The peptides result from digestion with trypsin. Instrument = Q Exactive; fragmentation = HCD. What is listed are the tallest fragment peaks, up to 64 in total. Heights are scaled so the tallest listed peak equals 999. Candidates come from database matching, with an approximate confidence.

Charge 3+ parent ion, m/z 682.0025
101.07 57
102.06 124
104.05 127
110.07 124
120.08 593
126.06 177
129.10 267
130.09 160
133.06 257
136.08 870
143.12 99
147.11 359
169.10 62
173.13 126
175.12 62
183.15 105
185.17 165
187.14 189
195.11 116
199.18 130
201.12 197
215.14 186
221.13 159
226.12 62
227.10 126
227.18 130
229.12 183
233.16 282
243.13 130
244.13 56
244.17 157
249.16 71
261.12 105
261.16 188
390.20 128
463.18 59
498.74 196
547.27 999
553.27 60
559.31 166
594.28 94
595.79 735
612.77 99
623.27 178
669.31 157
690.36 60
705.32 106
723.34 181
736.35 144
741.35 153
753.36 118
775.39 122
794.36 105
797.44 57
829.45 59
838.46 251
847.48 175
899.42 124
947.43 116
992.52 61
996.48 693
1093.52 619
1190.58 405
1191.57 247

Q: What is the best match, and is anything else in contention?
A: FLESTYIPPPYISEMEK
Match confidence: 0.99

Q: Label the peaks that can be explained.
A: 147.11 [y1]; 623.27 [y5]; 736.35 [y6]; 899.42 [y7]; 996.48 [y8]; 498.74 [y8^2+]; 1093.52 [y9]; 547.27 [y9^2+]; 1190.58 [y10]; 595.79 [y10^2+]; 261.16 [b2]; 390.20 [b3]; 741.35 [b6]; 129.10 [y1-H2O]; 130.09 [y1-NH3]; 775.39 [y13-H2O^2+]; 723.34 [b6-H2O]; 233.16 [a2]; 173.13 [internal IS-CO]; 195.11 [internal PP]; 201.12 [internal IS]; 215.14 [internal LE-CO]; 243.13 [internal LE]; 261.12 [internal PY]; 102.06 [E immonium]; 104.05 [M immonium]; 120.08 [F immonium]; 136.08 [Y immonium]

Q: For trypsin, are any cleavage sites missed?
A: Count: 0.

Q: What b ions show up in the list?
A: b2, b3 and b6.

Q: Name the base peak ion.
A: Ion y9^2+ is the peak at m/z 547.27: the last 9 residues (PPYISEMEK), charge 2+.